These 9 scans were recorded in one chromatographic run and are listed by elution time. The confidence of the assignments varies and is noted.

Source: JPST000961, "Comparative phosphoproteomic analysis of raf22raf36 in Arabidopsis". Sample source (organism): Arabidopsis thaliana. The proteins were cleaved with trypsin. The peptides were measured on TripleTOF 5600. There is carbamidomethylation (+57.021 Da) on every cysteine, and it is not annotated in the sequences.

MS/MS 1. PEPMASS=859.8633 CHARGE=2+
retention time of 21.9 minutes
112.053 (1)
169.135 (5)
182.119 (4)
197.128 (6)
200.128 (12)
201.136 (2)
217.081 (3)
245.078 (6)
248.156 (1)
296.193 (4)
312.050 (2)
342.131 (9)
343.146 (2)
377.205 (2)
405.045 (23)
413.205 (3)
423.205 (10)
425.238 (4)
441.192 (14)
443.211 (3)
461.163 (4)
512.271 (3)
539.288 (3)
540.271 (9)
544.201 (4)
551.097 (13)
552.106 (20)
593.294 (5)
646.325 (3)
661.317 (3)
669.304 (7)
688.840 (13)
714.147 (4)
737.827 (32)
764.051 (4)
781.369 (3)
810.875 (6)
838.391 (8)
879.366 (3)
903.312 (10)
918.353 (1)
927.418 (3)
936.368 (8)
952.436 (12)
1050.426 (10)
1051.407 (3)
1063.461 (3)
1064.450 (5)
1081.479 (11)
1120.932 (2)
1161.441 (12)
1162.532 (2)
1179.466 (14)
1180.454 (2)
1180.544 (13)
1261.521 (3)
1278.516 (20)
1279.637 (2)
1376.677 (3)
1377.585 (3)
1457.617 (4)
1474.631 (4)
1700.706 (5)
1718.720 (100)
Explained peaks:
* 248.156 = y2 +TK
* 377.205 = y3 +E
* 544.201 = y4 +S(ph)
* 879.366 = y7 +STF
* 936.368 = y8 +G
* 1050.426 = y9 +N
* 1179.466 = y10 +E
* 1278.516 = y11 +V
* 1377.585 = y12 +V
* 1474.631 = y13 +P
* 737.827 = y13^2+
* 245.078 = b2 +DE
* 342.131 = b3 +P
* 441.192 = b4 +V
* 540.271 = b5 +V
* 669.304 = b6 +E
* 927.418 = b9 +NGS
* 593.294 = y5-H3PO4
* 781.369 = y7-H3PO4
* 838.391 = y8-H3PO4
* 918.353 = y8-H2O
* 952.436 = y9-H3PO4
* 1081.479 = y10-H3PO4
* 1161.441 = y10-H2O
* 1180.544 = y11-H3PO4
* 1261.521 = y11-NH3
* 1279.637 = y12-H3PO4
* 1376.677 = y13-H3PO4
* 1457.617 = y13-NH3
* 688.840 = y13-H3PO4^2+
* 217.081 = a2
* 413.205 = a4
* 512.271 = a5
* 810.875 = prec-H3PO4^2+
* 1718.720 = prec
* 169.135 = internal PV-CO
* 197.128 = internal PV
* 425.238 = internal EPVV
Candidate: DEPVVENGSTFS(ph)ETK
Estimated confidence: 0.95
Mods: phosphorylation on S12
Precursor error: +2.1 ppm
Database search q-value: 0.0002

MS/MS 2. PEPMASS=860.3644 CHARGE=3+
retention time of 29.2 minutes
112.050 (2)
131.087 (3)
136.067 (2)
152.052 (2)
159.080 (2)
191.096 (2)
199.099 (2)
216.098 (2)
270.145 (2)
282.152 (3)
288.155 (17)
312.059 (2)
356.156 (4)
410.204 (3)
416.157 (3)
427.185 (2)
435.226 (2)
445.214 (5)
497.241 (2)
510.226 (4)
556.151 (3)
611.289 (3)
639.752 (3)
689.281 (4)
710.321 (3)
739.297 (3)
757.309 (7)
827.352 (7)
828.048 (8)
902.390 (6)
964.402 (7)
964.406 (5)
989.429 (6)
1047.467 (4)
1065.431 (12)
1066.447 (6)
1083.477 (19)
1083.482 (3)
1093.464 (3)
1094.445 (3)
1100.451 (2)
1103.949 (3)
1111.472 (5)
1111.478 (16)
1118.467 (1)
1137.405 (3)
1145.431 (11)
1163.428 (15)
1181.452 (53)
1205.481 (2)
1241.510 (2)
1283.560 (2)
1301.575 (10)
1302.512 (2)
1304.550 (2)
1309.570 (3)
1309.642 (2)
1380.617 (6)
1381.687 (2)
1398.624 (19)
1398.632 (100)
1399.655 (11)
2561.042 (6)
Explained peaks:
* 288.155 = y3 +PTA
* 435.226 = y4 +F
* 902.390 = y8
* 989.429 = y9 +S
* 1301.575 = y12 +PSQ
* 1398.632 = y13 +P
* 1181.452 = b11
* 270.145 = y3-H2O
* 1100.451 = y10-NH3
* 1283.560 = y12-H2O
* 1380.617 = y13-H2O
* 1094.445 = y20-H2O^2+
* 356.156 = b4-H2O
* 757.309 = b8-H3PO4
* 1083.477 = b11-H3PO4
* 1163.428 = b11-H2O
* 216.098 = internal SQ
* 410.204 = internal QPPS
Candidate: SASQAENS(ph)PTQPPSQSNTDHFPTA
Estimated confidence: 0.65
Runners-up: SAS(ph)QAENSPTQPPSQSNTDHFPTA [0.15]; S(ph)ASQAENSPTQPPSQSNTDHFPTA [0.05]
Localization is not certain.

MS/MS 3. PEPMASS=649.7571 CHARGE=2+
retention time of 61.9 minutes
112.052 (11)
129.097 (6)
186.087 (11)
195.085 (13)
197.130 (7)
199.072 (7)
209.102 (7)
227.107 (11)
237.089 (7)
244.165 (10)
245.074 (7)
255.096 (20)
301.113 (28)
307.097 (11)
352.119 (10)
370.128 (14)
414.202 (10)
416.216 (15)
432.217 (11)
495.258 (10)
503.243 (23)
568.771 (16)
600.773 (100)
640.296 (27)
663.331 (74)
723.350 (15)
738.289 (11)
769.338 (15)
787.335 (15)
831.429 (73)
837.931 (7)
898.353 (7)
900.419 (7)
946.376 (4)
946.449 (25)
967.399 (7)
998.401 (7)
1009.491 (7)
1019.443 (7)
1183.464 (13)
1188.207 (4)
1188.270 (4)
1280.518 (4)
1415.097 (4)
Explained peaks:
* 738.289 = y6
* 998.401 = y8 +LM(ox)
* 1183.464 = y10 +GQ
* 301.113 = b3 +DGQ
* 414.202 = b4 +L
* 769.338 = b7 +M(ox)HA
* 432.217 = y4-H3PO4
* 503.243 = y5-H3PO4
* 640.296 = y6-H3PO4
* 787.335 = y7-H3PO4
* 900.419 = y8-H3PO4
* 967.399 = b9-H2O
* 600.773 = prec-H3PO4^2+
Candidate: DGQLM(ox)HAESS(ph)K
Estimated confidence: 0.50
Runners-up: DGQLM(ox)HAES(ph)SK [0.45]
Localization is not certain.

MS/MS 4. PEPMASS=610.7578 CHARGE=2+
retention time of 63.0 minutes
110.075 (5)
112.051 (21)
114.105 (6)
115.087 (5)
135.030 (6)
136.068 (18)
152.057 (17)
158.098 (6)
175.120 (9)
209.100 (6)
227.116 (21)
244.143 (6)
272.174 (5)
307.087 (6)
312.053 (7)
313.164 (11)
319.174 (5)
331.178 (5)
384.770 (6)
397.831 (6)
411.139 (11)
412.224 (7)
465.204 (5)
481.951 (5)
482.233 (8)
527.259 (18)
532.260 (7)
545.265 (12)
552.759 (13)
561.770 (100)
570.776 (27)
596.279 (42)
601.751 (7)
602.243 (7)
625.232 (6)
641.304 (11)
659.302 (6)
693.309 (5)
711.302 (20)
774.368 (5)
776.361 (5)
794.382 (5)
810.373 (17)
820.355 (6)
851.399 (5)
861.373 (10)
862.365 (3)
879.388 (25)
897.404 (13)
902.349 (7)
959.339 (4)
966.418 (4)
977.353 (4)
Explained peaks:
* 175.120 = y1 +R
* 319.174 = y3 +GS
* 482.233 = y4 +Y
* 596.279 = y5 +N
* 711.302 = y6 +D
* 810.373 = y7 +V
* 977.353 = y8 +S(ph)
* 244.143 = b2 +SR
* 411.139 = b3 +S(ph)
* 625.232 = b5 +VD
* 902.349 = b7 +NY
* 465.204 = y4-NH3
* 693.309 = y6-H2O
* 879.388 = y8-H3PO4
* 227.116 = b2-NH3
* 313.164 = b3-H3PO4
* 412.224 = b4-H3PO4
* 527.259 = b5-H3PO4
* 641.304 = b6-H3PO4
* 861.373 = b8-H3PO4
* 561.770 = prec-H3PO4^2+
* 601.751 = prec-H2O^2+
* 602.243 = prec-NH3^2+
Candidate: SRS(ph)VDNYGSR
Estimated confidence: 0.95
Mods: phosphorylation on S3
Precursor error: +2.3 ppm
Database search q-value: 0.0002

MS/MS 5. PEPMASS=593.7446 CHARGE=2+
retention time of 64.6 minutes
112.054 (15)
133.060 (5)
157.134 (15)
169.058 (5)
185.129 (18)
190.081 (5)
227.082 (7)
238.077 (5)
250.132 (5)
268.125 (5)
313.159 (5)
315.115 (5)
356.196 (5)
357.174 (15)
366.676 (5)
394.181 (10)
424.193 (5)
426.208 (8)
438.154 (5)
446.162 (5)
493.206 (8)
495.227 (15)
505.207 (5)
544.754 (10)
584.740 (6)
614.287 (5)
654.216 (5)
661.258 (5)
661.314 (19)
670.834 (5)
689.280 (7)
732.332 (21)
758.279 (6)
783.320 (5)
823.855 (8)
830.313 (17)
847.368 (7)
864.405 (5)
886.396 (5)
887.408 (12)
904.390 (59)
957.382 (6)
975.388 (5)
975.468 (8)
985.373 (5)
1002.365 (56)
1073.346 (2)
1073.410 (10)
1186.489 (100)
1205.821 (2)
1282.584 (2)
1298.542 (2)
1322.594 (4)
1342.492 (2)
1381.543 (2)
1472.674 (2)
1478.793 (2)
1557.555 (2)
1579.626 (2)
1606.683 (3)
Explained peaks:
* 394.181 = y3 +CSK
* 495.227 = y4 +T
* 830.313 = y7 +AS(ph)P
* 1002.365 = y9 +GD
* 1073.410 = y10 +A
* 185.129 = b2 +LA
* 357.174 = b4 +GD
* 661.314 = y6-H3PO4
* 732.332 = y7-H3PO4
* 366.676 = y7-H3PO4^2+
* 847.368 = y8-H3PO4
* 424.193 = y8-H3PO4^2+
* 904.390 = y9-H3PO4
* 157.134 = a2
* 544.754 = prec-H3PO4^2+
* 584.740 = prec-H2O^2+
* 1186.489 = prec
Candidate: LAGDAS(ph)PTCSK
Estimated confidence: 0.98
Mods: phosphorylation on S6
Precursor error: +0.8 ppm
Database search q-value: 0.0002

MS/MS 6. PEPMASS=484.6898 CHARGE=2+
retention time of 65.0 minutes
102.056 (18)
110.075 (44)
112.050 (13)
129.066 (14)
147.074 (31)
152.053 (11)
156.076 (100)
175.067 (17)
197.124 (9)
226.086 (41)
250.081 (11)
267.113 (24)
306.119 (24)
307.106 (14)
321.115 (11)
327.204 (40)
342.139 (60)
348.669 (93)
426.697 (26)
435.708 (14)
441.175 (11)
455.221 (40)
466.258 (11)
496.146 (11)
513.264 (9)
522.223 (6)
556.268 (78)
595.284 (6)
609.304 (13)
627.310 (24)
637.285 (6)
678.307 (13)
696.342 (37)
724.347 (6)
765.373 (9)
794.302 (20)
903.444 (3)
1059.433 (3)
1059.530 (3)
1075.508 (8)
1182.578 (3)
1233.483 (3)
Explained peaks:
* 156.076 = y1 +H
* 342.139 = y3 +GE
* 455.221 = y4 +L
* 556.268 = y5 +T
* 627.310 = y6 +A
* 794.302 = y7 +S(ph)
* 441.175 = y8^2+ +S
* 267.113 = y2-H2O
* 609.304 = y6-H2O
* 696.342 = y7-H3PO4
* 348.669 = y7-H3PO4^2+
* 496.146 = b5-H2O
* 147.074 = a2
* 435.708 = prec-H3PO4^2+
* 102.056 = imm E
Candidate: SSS(ph)ATLGEH
Estimated confidence: 0.99
Mods: phosphorylation on S3
Precursor error: +0.2 ppm
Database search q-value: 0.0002

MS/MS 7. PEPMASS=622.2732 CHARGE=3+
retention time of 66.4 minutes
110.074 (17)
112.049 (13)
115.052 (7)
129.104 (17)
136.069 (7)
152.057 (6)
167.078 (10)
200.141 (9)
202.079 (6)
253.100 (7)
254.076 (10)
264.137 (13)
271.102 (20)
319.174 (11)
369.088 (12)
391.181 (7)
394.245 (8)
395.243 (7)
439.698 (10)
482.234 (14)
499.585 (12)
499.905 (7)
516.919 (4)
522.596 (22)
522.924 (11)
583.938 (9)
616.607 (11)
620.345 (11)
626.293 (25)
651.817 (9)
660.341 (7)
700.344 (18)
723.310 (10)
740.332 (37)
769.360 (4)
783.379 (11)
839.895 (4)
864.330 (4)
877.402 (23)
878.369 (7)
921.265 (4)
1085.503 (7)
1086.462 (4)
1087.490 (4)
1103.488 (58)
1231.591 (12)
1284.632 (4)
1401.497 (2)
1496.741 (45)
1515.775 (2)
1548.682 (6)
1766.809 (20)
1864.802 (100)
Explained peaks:
* 319.174 = y3 +GSR
* 482.234 = y4 +Y
* 626.293 = y6 +GS
* 740.332 = y7 +N
* 877.402 = y8 +H
* 1103.488 = y10 +PE
* 1231.591 = y11 +K
* 651.817 = y12^2+ +A
* 700.344 = y13^2+ +P
* 1496.741 = y14 +P
* 499.585 = y14^3+
* 202.079 = b2 +SN
* 369.088 = b3 +S(ph)
* 723.310 = y7-NH3
* 1085.503 = y10-H2O
* 1086.462 = y10-NH3
* 1284.632 = y12-H2O
* 783.379 = y15-H3PO4^2+
* 271.102 = b3-H3PO4
* 616.607 = prec-NH3^3+
* 1864.802 = prec
* 200.141 = internal AK
* 394.245 = internal PPAK
* 620.345 = internal PPAKPE
* 110.074 = imm H
Candidate: SNS(ph)PPAKPEHNGSYGSR
Estimated confidence: 0.98
Mods: phosphorylation on S3
Precursor error: +4.1 ppm
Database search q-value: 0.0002

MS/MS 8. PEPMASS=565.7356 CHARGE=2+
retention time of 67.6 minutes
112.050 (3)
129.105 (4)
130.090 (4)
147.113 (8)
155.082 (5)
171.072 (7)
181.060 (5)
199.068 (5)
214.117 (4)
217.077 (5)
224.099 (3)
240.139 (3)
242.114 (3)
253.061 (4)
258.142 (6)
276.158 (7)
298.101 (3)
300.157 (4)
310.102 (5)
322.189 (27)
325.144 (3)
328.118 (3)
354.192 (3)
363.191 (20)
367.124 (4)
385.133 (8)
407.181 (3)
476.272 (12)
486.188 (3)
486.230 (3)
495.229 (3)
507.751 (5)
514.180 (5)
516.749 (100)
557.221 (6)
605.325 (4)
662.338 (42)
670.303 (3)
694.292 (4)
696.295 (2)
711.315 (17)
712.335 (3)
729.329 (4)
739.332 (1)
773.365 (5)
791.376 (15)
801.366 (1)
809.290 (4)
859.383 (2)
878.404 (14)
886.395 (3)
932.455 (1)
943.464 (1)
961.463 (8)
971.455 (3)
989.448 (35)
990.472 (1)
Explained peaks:
* 147.113 = y1 +K
* 276.158 = y2 +E
* 363.191 = y3 +S
* 476.272 = y4 +I
* 605.325 = y5 +E
* 662.338 = y6 +G
* 791.376 = y7 +E
* 878.404 = y8 +S
* 253.061 = b2 +AT(ph)
* 129.105 = y1-H2O
* 258.142 = y2-H2O
* 773.365 = y7-H2O
* 961.463 = y9-H3PO4
* 155.082 = b2-H3PO4
* 242.114 = b3-H3PO4
* 670.303 = b7-H3PO4
* 886.395 = b9-H3PO4
* 516.749 = prec-H3PO4^2+
* 557.221 = prec-NH3^2+
* 300.157 = internal GEI
Candidate: AT(ph)SEGEISEK
Estimated confidence: 0.99
Mods: phosphorylation on T2
Precursor error: +2.3 ppm
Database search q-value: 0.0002

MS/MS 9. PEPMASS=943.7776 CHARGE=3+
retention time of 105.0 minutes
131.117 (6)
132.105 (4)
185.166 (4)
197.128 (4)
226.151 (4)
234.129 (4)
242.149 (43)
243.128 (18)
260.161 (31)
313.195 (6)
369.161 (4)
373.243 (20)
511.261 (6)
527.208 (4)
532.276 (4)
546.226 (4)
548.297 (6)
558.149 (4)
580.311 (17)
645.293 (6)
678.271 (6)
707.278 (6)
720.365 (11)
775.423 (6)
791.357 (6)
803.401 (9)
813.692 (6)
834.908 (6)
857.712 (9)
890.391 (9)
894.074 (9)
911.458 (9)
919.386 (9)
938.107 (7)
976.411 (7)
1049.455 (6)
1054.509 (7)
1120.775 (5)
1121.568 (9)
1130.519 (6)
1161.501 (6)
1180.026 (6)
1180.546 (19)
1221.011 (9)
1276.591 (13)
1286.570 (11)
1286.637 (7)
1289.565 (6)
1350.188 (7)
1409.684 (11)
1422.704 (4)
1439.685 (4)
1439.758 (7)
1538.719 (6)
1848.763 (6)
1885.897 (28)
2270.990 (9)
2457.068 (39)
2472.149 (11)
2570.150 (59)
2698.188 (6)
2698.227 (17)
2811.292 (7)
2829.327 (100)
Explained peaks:
* 260.161 = y2 +QL
* 373.243 = y3 +L
* 1439.685 = y14
* 720.365 = y14^2+
* 834.908 = y16^2+ +QT
* 919.386 = b9
* 1161.501 = b11 +NQ
* 1289.565 = b12 +Q
* 2457.068 = b24
* 2570.150 = b25 +L
* 2698.227 = b26 +Q
* 242.149 = y2-H2O
* 1422.704 = y14-NH3
* 580.311 = b6-H3PO4
* 1180.026 = b24-H3PO4^2+
* 2472.149 = b25-H3PO4
* 1276.591 = b25-H2O^2+
* 185.166 = a2
* 938.107 = prec-NH3^3+
Candidate: LVSPNS(ph)PGSNQQTGSSSSQHPDLALQL
Estimated confidence: 0.55
Runners-up: LVS(ph)PNSPGSNQQTGSSSSQHPDLALQL [0.30]
Localization is not certain.